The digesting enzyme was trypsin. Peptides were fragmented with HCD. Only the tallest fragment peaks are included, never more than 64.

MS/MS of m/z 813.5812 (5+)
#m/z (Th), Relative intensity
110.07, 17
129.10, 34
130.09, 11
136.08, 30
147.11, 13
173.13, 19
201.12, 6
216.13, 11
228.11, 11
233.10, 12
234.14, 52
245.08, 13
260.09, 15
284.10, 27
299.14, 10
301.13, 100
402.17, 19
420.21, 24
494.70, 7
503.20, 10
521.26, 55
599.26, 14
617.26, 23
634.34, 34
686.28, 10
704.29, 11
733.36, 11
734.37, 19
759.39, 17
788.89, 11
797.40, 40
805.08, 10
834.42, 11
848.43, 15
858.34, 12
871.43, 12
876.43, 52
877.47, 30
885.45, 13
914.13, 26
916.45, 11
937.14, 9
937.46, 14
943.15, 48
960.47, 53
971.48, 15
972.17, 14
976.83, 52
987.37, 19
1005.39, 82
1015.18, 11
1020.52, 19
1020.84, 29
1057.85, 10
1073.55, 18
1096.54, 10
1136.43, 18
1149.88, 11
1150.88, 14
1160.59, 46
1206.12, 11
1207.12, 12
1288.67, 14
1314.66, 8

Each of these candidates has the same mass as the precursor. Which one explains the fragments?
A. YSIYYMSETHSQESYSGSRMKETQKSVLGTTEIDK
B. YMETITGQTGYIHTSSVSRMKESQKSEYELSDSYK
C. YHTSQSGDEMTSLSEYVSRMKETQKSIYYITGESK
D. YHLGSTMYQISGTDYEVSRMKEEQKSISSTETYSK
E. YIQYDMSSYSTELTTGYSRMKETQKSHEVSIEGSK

Pick C, YHTSQSGDEMTSLSEYVSRMKETQKSIYYITGESK. b and y ions with a match: 1 for A, 3 for B, 25 for C, 3 for D and 4 for E.

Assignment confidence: confident
Ions assigned: imm. H = 110.07, y1-H2O = 129.10, y1-NH3 = 130.09, imm. Y = 136.08, y1 = 147.11, int(SL-CO) = 173.13, int(SL) = 201.12, y2-H2O = 216.13, int(MT) = 233.10, y2 = 234.14, int(DE) = 245.08, int(SGD) = 260.09, b2 = 301.13, b3 = 402.17, y4 = 420.21, b9^2+ = 503.20, y5 = 521.26, b5-H2O = 599.26, b5 = 617.26, y6 = 634.34, b6-H2O = 686.28, b6 = 704.29, y13^2+ = 759.39, y7 = 797.40, b8-H2O = 858.34, y22^3+ = 876.43, y23^3+ = 914.13, y24^3+ = 943.15, y8 = 960.47, y25^3+ = 976.83, b9-H2O = 987.37, b9 = 1005.39, y26^3+ = 1020.52, y9 = 1073.55, b10 = 1136.43, y30^3+ = 1149.88, y10 = 1160.59, y20^2+ = 1206.12, y11 = 1288.67